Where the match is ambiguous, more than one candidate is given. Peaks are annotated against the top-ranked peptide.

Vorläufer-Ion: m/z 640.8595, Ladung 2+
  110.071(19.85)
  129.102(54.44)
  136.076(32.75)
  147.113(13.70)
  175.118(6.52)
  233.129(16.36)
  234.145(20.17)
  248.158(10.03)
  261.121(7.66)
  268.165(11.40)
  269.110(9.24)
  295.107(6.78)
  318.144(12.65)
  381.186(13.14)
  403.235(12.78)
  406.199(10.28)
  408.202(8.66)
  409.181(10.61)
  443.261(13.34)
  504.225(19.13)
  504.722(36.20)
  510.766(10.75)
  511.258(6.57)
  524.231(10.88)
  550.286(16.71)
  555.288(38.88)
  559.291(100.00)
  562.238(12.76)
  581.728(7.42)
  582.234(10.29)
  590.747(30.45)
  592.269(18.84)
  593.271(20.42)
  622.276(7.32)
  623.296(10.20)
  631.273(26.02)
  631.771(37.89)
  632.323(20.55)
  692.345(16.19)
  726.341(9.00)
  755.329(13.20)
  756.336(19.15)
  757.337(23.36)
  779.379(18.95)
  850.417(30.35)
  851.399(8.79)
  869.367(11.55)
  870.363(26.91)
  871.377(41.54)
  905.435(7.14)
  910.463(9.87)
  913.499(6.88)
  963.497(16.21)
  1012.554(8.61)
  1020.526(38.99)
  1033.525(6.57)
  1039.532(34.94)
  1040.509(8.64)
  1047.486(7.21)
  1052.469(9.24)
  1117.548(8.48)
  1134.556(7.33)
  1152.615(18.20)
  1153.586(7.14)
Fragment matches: 147.11: y(1), 248.16: y(2), 1039.53: y(8), 1152.62: y(9), 129.10: y(1)-H2O, 511.26: y(8)-H2O²⁺, 559.29: b(9)-NH3²⁺, 136.08: imm Y
Putative peptide: KIEEELKYTK 90%
Mods: none
Elemental formula: C58H97N13O19
Precursor mass error: +1.6 ppm
Cleavages seen: 4 of 9
Taxon: Cellulophaga lytica
Precursor neutral mass: 1279.704 Da
Order not shown by the fragments: E3-Y8

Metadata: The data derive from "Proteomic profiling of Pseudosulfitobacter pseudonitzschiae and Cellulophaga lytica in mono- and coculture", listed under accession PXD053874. The study's record names Cellulophaga lytica and Pseudosulfitobacter pseudonitzschiae. Recorded for this sample: material: cells from agar colonies; medium: RMAR agar (1.2% agar). The peptides come from proteins digested with trypsin. Setup: Orbitrap Exploris 480, HCD.